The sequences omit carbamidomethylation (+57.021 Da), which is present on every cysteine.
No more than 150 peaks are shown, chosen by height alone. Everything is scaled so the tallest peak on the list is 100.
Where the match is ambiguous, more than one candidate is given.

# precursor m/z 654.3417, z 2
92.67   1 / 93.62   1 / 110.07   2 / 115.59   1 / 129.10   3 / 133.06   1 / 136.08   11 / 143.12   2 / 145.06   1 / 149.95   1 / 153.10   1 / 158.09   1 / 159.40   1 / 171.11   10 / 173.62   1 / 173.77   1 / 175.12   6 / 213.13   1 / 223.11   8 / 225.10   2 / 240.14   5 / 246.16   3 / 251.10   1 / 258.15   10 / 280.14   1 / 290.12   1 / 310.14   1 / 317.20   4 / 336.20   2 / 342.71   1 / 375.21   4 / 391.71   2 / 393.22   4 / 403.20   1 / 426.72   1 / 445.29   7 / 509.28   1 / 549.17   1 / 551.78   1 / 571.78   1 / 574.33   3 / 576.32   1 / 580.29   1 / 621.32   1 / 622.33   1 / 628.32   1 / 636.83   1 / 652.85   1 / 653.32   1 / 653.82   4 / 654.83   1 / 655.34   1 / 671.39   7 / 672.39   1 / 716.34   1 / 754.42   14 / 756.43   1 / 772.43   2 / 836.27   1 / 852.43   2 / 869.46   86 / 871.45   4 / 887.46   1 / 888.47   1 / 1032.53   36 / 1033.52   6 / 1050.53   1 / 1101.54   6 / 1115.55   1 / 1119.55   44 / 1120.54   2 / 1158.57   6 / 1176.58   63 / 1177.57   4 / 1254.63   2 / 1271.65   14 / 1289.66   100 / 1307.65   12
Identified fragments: y1 +R at 175.12, y2 +A at 246.16, y3 +A at 317.20, y4 +K at 445.29, y5 +E at 574.33, y6 +P at 671.39, y6++ at 336.20, y7 +T at 772.43, y8 +D at 887.46, y9 +Y at 1050.53, b2 +LG at 171.11, b3 +S at 258.15, y1-NH3 at 158.09, y7-H2O at 754.42, y8-H2O at 869.46, y9-H2O at 1032.53, y10-H2O at 1119.55, y11-H2O at 1176.58, b2-H2O at 153.10, b3-H2O at 240.14, b4-H2O at 403.20, b7-H2O at 716.34, b11-H2O at 1115.55, a2 at 143.12, int. GS at 145.06, int. SY-CO at 223.11, int. SY at 251.10, immonium Y at 136.08, y6 isotope at 672.39, y10-H2O isotope at 1120.54
Best hit: LGSYDTPEKAAR
Reliability: very high
Also possible: none found
Mods: none
Chemical formula: C56H90N16O20
Precursor error: +13.1 ppm
Bond coverage: 10 of 11
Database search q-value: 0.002
Peptide ends: one end was not made by the enzyme
Stretches of unproven order: L1-G2

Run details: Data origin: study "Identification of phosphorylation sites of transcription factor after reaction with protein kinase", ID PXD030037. Sample origin: Malus domestica. The study asks whether the apple kinase MdMPK4 phosphorylates the transcription factor MdERF17, which contributes to chlorophyll degradation in fruit peel. An in vitro kinase assay was run and the reaction product was analysed by LC-MS/MS to map phosphorylation sites. Conditions of this sample: extract: in-gel chymotrypsin digest. Proteolytic enzyme: chymotrypsin. These spectra were measured on Q Exactive.